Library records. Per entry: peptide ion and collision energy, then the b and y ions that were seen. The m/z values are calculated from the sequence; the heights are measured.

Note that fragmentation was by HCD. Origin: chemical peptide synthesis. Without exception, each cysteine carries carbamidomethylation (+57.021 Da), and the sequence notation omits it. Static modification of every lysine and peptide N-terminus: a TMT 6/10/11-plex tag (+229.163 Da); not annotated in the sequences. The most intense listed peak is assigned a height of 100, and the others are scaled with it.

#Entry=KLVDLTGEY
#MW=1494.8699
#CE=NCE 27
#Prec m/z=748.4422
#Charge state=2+
|M/Z|RA (%)|Ion|
|-----|-----|-----|
|182.081|5|y1|
|311.124|2|y2|
|368.145|2|y3|
|457.807|74|b4++|
|469.193|3|y4|
|514.349|20|b5++|
|564.873|39|b6++|
|582.277|2|y5|
|587.428|5|b1|
|593.384|21|b7++|
|657.905|100|b8++|
|700.512|3|b2|
|799.581|4|b3|
|914.608|6|b4|
|1027.692|4|b5|
|1128.739|2|b6|
|1185.761|2|b7|

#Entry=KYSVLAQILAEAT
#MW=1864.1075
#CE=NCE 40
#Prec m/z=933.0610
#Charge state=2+
|M/Z|RA (%)|Ion|
|-----|-----|-----|
|120.066|2|y1|
|191.103|2|y2|
|560.860|52|b6++|
|587.428|5|b1|
|624.889|100|b7++|
|681.431|16|b8++|
|737.974|3|b9++|
|750.491|2|b2|
|837.523|5|b3|
|936.592|6|b4|
|1049.676|7|b5|
|1120.713|9|b6|
|1248.772|8|b7|
|1361.856|1|b8|

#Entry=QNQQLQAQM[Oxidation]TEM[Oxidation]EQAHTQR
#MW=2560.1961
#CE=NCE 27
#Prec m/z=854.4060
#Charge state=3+
|M/Z|RA (%)|Ion|
|-----|-----|-----|
|175.119|43|y1|
|303.178|29|y2|
|358.229|14|b1|
|404.225|71|y3|
|472.272|14|b2|
|508.733|29|y8++|
|541.284|57|y4|
|600.330|29|b3|
|612.321|57|y5|
|697.295|29|y11++|
|728.389|71|b4|
|740.380|29|y6|
|796.843|14|y13++|
|841.473|100|b5|
|869.422|29|y7|
|969.531|71|b6|
|1016.458|14|y8|
|1040.569|57|b7|
|1079.496|29|b16++|
|1168.627|57|b8|
|1246.548|29|y10|
|1393.583|14|y11|

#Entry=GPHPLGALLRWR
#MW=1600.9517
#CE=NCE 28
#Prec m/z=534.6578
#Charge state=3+
|M/Z|RA (%)|Ion|
|-----|-----|-----|
|175.119|23|y1|
|261.155|25|b3++|
|287.192|13|b1|
|309.682|10|b4++|
|315.695|3|y4++|
|361.198|6|y2|
|366.224|15|b5++|
|372.237|3|y5++|
|384.244|9|b2|
|394.734|14|b6++|
|407.756|3|y6++|
|430.253|18|b7++|
|436.267|3|y7++|
|486.795|8|b8++|
|492.809|3|y8++|
|517.299|3|y3|
|521.303|100|b3|
|541.335|67|y9++|
|543.337|2|b9++|
|609.865|2|y10++|
|621.388|18|b10++|
|630.383|10|y4|
|658.391|15|y11++|
|714.427|22|b11++|
|743.468|4|y5|
|814.505|4|y6|
|859.499|2|b7|
|871.526|25|y7|
|984.610|5|y8|
|1081.663|9|y9|

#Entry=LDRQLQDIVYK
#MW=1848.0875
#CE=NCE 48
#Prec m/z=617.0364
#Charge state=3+
|M/Z|RA (%)|Ion|
|-----|-----|-----|
|307.695|27|b3++|
|343.254|20|b1|
|371.724|10|b4++|
|376.276|56|y1|
|428.266|5|b5++|
|458.281|39|b2|
|492.295|14|b6++|
|539.339|53|y2|
|549.809|100|b7++|
|606.351|7|b8++|
|614.382|20|b3|
|638.407|19|y3|
|655.885|2|b9++|
|696.414|2|y9++|
|742.441|1|b4|
|751.492|6|y4|
|855.525|3|b5|
|866.518|3|y5|
|983.584|2|b6|
|994.577|2|y6|
|1098.610|16|b7|
|1211.695|1|b8|

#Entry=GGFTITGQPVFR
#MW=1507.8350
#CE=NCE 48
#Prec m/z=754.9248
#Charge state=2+
|M/Z|RA (%)|Ion|
|-----|-----|-----|
|175.119|88|y1|
|287.192|28|b1|
|322.187|18|y2|
|344.213|49|b2|
|421.256|2|y3|
|491.282|60|b3|
|518.309|26|y4|
|592.329|100|b4|
|646.367|1|y5|
|703.389|6|y6|
|705.413|32|b5|
|804.436|5|y7|
|806.461|11|b6|
|863.482|11|b7|
|917.520|2|y8|
|991.541|7|b8|
|1018.568|2|y9|

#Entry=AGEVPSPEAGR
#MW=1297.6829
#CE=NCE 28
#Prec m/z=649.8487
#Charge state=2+
|M/Z|RA (%)|Ion|
|-----|-----|-----|
|175.119|22|y1|
|232.140|4|y2|
|301.207|36|b1|
|303.178|83|y3|
|358.229|6|b2|
|487.271|66|b3|
|529.273|11|y5|
|586.340|100|b4|
|683.393|3|b5|
|713.358|74|y7|
|770.425|31|b6|
|812.426|36|y8|
|996.520|37|b8|
|998.490|23|y10|
|1067.557|6|b9|
|1124.578|11|b10|

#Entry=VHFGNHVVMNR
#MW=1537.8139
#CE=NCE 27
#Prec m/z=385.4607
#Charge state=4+
|M/Z|RA (%)|Ion|
|-----|-----|-----|
|175.119|12|y1|
|233.652|12|b2++|
|260.139|2|y4++|
|289.162|6|y2|
|307.187|3|b3++|
|307.835|19|b6+++|
|329.239|21|b1|
|335.697|4|b4++|
|340.857|5|b7+++|
|358.515|1|y9+++|
|373.880|2|b8+++|
|378.203|6|y6++|
|392.719|23|b5++|
|420.202|56|y3|
|435.224|3|y7++|
|461.248|69|b6++|
|463.735|10|y8++|
|466.298|20|b2|
|510.782|4|b7++|
|519.271|100|y4|
|537.269|17|y9++|
|560.317|1|b8++|
|613.366|4|b3|
|618.339|14|y5|
|670.387|3|b4|
|784.430|17|b5|

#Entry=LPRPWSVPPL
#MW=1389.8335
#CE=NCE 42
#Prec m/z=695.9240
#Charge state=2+
|M/Z|RA (%)|Ion|
|-----|-----|-----|
|229.155|100|y2|
|326.207|71|y3|
|343.254|24|b1|
|440.274|1|b5++|
|483.790|20|b6++|
|533.324|8|b7++|
|581.850|10|b8++|
|596.408|7|b3|
|879.540|3|b5|
|966.572|14|b6|
|1048.594|14|y9|
|1065.641|7|b7|

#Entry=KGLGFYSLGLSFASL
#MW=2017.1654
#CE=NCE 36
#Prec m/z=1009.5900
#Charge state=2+
|M/Z|RA (%)|Ion|
|-----|-----|-----|
|132.102|2|y1|
|219.134|9|y2|
|290.171|2|y3|
|587.428|7|b1|
|606.363|41|b7++|
|644.450|3|b2|
|662.905|26|b8++|
|691.416|100|b9++|
|747.958|35|b10++|
|757.534|4|b3|
|791.474|41|b11++|
|814.555|4|b4|
|865.008|5|b12++|
|900.527|6|b13++|
|944.043|2|b14++|
|961.624|8|b5|
|1124.687|7|b6|
|1211.719|12|b7|
|1324.803|7|b8|
|1381.824|11|b9|
|1494.908|4|b10|
|1581.940|2|b11|

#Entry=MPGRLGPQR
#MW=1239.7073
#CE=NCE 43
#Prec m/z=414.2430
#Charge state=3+
|M/Z|RA (%)|Ion|
|-----|-----|-----|
|175.119|100|y1|
|200.619|9|y3++|
|229.130|2|y4++|
|303.178|10|y2|
|336.197|38|b4++|
|361.211|94|b1|
|363.722|2|y6++|
|392.739|8|b5++|
|400.230|27|y3|
|421.249|63|b6++|
|440.759|35|y8++|
|457.252|66|y4|
|458.263|18|b2|
|469.776|3|b7++|
|515.285|17|b3|
|533.805|7|b8++|
|570.336|33|y5|
|880.511|3|y8|

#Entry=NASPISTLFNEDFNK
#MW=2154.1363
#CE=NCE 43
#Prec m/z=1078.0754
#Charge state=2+
|M/Z|RA (%)|Ion|
|-----|-----|-----|
|344.213|100|b1|
|376.276|36|y1|
|415.250|81|b2|
|490.319|22|y2|
|502.282|90|b3|
|599.335|6|b4|
|637.387|41|y3|
|712.419|17|b5|
|752.414|15|y4|
|799.451|13|b6|
|881.457|7|y5|
|900.499|9|b7|
|995.500|5|y6|
|1013.583|5|b8|
|1142.568|8|y7|
|1255.652|4|y8|

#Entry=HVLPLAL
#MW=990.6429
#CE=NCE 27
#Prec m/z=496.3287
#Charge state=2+
|M/Z|RA (%)|Ion|
|-----|-----|-----|
|132.102|6|y1|
|203.139|19|y2|
|338.721|45|b4++|
|367.229|4|b1|
|395.263|66|b5++|
|413.276|33|y4|
|430.781|38|b6++|
|466.298|12|b2|
|526.360|2|y5|
|579.382|100|b3|
|789.518|21|b5|
|860.556|8|b6|